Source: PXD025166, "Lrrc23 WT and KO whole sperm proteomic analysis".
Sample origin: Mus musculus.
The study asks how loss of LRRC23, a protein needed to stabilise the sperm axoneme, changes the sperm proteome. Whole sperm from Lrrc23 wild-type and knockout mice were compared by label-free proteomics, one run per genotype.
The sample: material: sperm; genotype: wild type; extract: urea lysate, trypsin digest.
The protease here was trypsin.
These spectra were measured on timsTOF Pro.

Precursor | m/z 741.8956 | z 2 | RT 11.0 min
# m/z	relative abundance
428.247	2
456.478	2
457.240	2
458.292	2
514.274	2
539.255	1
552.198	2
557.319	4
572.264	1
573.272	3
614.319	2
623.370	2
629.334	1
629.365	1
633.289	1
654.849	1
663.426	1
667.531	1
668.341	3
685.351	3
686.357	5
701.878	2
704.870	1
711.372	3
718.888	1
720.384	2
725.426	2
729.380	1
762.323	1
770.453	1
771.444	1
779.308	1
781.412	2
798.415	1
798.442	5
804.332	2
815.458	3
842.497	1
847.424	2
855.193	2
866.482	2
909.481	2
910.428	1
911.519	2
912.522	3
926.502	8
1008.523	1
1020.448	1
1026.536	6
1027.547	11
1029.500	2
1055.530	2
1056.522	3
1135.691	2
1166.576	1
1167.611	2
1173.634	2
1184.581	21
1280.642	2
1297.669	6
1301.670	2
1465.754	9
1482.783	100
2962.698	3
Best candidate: [Carbamidomethyl]-KLEEQIIDFYK
How sure: more likely than not
Lower-ranked matches: K[Carbamidomethyl]LEEQIIDFYK - less likely
Organism: Mus musculus
Precursor neutral mass: 1481.777 Da
Peak assignments for the leading candidate: 1482.783: precursor, 1184.581: y9, 926.502: y7, 1297.669: y10, 1026.536: b8, 798.442: b6, 668.341: y5-NH3, 685.351: b5, 428.247: b3, 457.240: y3, 1173.634: b9, 1055.530: y8, 911.519: b7, 909.481: y7-NH3, 781.412: b6-NH3, 1280.642: y10-NH3, 572.264: y4, 1008.523: b8-H2O, 1166.576: y9-H2O